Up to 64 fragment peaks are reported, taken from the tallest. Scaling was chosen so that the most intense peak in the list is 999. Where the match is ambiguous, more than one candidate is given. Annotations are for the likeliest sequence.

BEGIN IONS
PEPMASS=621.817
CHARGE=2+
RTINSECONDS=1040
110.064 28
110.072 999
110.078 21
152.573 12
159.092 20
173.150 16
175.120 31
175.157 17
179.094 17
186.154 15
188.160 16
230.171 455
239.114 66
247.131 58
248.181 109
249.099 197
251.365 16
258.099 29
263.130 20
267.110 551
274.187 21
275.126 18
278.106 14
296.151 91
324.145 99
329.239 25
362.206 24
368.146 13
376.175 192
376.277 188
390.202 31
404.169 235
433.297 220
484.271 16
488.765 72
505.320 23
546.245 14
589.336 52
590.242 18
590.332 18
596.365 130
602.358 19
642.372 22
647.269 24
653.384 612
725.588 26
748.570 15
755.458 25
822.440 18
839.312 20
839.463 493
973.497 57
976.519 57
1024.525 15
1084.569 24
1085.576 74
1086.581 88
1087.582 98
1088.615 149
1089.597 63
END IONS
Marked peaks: 376.277 (y1 +K[TMT6plex]); 433.297 (y2 +G); 596.365 (y3 +Y); 653.384 (y4 +G); 839.463 (y5 +W); 976.519 (y6 +H); 488.765 (y6++); 267.110 (b2 +[Acetyl]-SH); 404.169 (b3 +H); 647.269 (b5 +WG); 822.440 (y5-NH3); 249.099 (b2-H2O); 239.114 (a2); 376.175 (a3); 247.131 (HH-CO internal); 275.126 (HH internal); 296.151 (HW-CO internal); 324.145 (HW internal); 110.072 (Imm-H); 159.092 (Imm-W); 230.171 (intact tag)
Sequence: [Acetyl]-SHHWGYGK[TMT6plex] (very high)
Modifications: acetylation on the N-terminus and a TMT 6/10/11-plex tag on K8
Molecular formula: C55[13C]4H80N15[15N]O14
Calculated monoisotopic mass: 1241.6144 Da
Explained intensity: 79%
Backbone bonds with an ion: 6 of 7
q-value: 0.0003
Residues the ladder does not order: S1-H2

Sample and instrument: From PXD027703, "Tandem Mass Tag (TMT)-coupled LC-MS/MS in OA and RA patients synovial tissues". The sample analysed here came from Homo sapiens. Recorded for this sample: run type: fraction series; material: synovial tissue; mixed groups: rheumatoid arthritis pools and osteoarthritis pools; extract: high pH reversed-phase peptide fraction. Digested with trypsin. For these measurements the instrument was Q Exactive and fragmentation was done by HCD.